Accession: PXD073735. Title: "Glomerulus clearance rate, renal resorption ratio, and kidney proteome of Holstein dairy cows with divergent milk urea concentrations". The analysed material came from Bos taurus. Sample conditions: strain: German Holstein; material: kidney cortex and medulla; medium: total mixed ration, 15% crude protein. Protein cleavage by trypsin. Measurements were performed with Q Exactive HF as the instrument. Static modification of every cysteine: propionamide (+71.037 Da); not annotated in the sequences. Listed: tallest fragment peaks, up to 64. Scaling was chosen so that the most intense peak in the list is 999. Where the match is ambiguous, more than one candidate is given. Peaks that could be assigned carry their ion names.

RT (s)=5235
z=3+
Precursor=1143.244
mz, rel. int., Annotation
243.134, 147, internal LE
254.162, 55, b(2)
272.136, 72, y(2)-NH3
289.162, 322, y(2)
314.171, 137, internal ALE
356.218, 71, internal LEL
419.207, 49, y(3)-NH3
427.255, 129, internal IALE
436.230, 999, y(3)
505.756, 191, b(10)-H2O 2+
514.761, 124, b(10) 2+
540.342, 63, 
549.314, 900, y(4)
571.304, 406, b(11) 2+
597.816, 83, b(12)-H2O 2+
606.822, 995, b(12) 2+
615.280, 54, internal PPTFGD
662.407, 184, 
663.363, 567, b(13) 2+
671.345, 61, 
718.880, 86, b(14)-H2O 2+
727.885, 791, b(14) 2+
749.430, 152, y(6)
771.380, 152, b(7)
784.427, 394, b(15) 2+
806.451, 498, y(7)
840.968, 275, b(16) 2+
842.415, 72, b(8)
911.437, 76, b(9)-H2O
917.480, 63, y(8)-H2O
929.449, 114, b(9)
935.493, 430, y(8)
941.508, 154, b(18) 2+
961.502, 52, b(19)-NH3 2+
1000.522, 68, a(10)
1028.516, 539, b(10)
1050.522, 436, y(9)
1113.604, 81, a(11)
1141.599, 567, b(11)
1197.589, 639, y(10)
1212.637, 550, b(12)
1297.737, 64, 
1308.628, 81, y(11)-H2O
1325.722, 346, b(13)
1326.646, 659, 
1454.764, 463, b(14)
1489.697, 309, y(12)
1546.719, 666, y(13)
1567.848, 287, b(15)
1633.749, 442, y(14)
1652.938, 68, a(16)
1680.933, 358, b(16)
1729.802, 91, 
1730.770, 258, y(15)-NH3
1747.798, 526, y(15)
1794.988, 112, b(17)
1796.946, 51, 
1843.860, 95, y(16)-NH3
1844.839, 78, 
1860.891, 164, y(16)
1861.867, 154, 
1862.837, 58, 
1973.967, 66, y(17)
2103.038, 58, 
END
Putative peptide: RPPTFGDASVIALELLNSGYEFDEGSIIFNR
Confidence: 0.99
Theoretical neutral mass: 3426.7096 Da; Matched intensity: 91%; Bonds covered: 22 of 30; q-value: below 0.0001; Protein's organism: Bos taurus